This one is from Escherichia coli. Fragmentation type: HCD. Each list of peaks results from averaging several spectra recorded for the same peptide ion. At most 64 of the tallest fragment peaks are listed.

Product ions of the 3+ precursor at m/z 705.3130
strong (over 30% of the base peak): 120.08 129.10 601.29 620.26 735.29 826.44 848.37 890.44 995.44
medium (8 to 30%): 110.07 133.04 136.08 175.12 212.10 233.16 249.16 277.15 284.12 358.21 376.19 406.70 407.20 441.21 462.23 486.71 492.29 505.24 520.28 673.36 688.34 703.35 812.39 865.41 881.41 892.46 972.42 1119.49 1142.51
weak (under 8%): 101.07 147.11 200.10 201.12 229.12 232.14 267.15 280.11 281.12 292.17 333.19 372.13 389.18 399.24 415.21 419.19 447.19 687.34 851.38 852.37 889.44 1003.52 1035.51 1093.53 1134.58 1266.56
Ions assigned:
175.12 y1
376.19 y3
505.24 y4
620.26 y5
735.29 y6
848.37 y7
995.44 y8
1142.51 y9
399.24 b4
601.29 b6
812.39 b8
406.70 b8²⁺
972.42 b9
486.71 b9²⁺
1119.49 b10
1266.56 b11
200.10 int. AQ
201.12 int. ID-CO
212.10 int. PN
229.12 int. ID
372.13 int. PNC[Carbamidomethyl]
101.07 immonium Q
120.08 immonium F
133.04 immonium C(cam)
Likeliest peptide: KAAQSDPNC[Carbamidomethyl]FFIDDENSR (confidence 0.99)
Modified residues: carbamidomethylation on C9
Formula: C88H132N26O33S
Theoretical neutral mass: 2112.9171 Da
Share of listed intensity explained: 57%
Bond coverage: 11 of 17
Source protein: D-serine dehydratase (dsdA, P00926)
Position in protein: 225-242
Taxon: Escherichia coli
Residues the ladder does not order: K1-Q4, S5-D6, P7-N8, N16-S17